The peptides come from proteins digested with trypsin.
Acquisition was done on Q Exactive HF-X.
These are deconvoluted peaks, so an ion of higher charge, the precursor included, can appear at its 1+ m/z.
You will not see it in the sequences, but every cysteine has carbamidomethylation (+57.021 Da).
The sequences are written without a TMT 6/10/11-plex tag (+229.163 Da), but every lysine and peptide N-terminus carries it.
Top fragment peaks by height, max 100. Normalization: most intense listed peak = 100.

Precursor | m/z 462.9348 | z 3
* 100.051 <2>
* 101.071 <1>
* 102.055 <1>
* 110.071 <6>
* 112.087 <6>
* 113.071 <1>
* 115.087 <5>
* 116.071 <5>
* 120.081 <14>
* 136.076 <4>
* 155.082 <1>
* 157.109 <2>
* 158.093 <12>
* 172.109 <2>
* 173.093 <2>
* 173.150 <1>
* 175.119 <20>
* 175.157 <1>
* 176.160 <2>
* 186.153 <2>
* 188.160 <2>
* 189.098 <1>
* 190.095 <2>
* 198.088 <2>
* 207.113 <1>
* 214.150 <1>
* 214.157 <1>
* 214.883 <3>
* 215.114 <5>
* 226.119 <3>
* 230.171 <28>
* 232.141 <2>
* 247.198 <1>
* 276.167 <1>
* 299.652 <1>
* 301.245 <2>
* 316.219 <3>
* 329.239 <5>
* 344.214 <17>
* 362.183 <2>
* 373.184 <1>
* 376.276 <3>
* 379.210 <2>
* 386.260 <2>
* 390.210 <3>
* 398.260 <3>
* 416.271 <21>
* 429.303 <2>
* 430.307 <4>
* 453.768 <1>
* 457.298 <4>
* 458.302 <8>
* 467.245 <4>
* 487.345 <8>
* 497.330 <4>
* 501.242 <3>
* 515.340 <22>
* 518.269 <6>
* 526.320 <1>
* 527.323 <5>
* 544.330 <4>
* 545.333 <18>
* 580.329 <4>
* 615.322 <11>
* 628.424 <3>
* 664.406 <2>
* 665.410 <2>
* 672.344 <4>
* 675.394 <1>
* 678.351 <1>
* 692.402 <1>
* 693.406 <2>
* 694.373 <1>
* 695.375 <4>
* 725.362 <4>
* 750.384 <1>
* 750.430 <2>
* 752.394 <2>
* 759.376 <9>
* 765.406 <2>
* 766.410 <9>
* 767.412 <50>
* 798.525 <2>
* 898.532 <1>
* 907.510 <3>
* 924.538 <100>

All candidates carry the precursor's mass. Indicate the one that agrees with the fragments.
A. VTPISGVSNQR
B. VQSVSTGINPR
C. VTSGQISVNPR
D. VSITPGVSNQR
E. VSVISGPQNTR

Answer: E

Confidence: near certain, 99%
Matched peaks: 230.171 is intact tag, 515.340 is b3, 416.271 is b2, 175.119 is y1, 158.093 is y1-NH3, 615.322 is y5, 759.376 is y7, 487.345 is a3, 112.087 is imm R-NH3, 518.269 is y4, 329.239 is b1, 672.344 is y6, 497.330 is b3-H2O, 390.210 is y3, 628.424 is b4, 398.260 is b2-H2O, 501.242 is y4-NH3, 301.245 is a1, 157.109 is y1-H2O, 299.652 is y5-NH3^2, 276.167 is y2, 373.184 is y3-NH3, 101.071 is imm Q